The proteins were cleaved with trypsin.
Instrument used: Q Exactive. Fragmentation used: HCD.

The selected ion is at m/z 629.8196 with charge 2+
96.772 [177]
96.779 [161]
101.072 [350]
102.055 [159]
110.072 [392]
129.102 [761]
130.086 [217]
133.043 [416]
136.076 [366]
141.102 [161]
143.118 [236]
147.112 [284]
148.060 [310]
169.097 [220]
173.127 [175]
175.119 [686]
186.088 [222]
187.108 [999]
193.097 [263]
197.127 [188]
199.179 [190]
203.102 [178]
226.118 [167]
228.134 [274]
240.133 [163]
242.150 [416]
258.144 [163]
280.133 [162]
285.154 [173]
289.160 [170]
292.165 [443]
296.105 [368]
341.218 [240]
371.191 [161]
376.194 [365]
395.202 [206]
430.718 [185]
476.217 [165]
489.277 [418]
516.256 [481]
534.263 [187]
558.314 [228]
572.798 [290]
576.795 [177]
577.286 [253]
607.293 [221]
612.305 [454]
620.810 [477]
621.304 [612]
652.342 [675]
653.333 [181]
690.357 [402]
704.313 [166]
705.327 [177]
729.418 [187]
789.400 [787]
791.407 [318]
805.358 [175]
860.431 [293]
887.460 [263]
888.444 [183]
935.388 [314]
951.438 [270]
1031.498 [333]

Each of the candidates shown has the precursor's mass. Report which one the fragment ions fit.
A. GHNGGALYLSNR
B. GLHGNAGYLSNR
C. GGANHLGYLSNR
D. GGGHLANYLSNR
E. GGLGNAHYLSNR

Best fit: E
b and y ions with a match: 6 for A, 6 for B, 8 for C, 7 for D and 15 for E.

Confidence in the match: 99%
Peak labels:
immonium H 110.072
immonium Y 136.076
y1 175.119
b3 228.134
b4 285.154
y2 289.160
y3 376.194
y6²⁺ 395.202
y7²⁺ 430.718
y4 489.277
y9²⁺ 516.256
y10²⁺ 572.798
b7 607.293
prec-H2O²⁺ 620.810
prec-NH3²⁺ 621.304
y5 652.342
y6 789.400
y7 860.431
y9 1031.498